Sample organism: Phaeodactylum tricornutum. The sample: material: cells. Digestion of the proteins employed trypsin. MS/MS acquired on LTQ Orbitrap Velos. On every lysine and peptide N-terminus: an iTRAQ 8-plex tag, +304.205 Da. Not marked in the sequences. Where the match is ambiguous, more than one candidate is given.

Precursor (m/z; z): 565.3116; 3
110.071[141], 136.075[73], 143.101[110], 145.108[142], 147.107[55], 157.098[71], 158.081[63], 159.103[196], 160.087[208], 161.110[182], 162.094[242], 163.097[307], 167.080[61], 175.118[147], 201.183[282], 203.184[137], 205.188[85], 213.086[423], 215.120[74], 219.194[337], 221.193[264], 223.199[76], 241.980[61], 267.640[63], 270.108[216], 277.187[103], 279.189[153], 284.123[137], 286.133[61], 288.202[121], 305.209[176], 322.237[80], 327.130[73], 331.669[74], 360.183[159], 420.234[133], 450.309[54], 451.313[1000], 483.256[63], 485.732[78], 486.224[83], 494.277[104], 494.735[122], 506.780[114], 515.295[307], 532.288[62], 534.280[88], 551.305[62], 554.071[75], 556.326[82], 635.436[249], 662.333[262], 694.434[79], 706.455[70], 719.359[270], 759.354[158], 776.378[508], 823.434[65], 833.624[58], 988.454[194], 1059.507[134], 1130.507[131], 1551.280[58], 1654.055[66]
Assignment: DNQGGPDAAIK (prob. 99%)
Mods: only the fixed ones | Elemental formula: C58[13C]14H120N20[15N]2O24 | Theoretical neutral mass: 1692.9256 Da | Precursor mass error: -7.5 ppm | Explained intensity: 38% | Cleavages seen: 9 of 10 | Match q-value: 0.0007 | Protein's organism: Phaeodactylum tricornutum | Observed mass: 1692.913 Da | Residues the ladder does not order: P6-D7
Annotation: 451.313 [y1], 635.436 [y3], 420.234 [b1], 534.280 [b2], 662.333 [b3], 719.359 [b4], 776.378 [b5], 988.454 [b7], 1059.507 [b8], 1130.507 [b9], 759.354 [b5-NH3], 270.108 [internal GPD], 284.123 [internal PDA], 327.130 [internal GGPD], 305.209 [tag ion]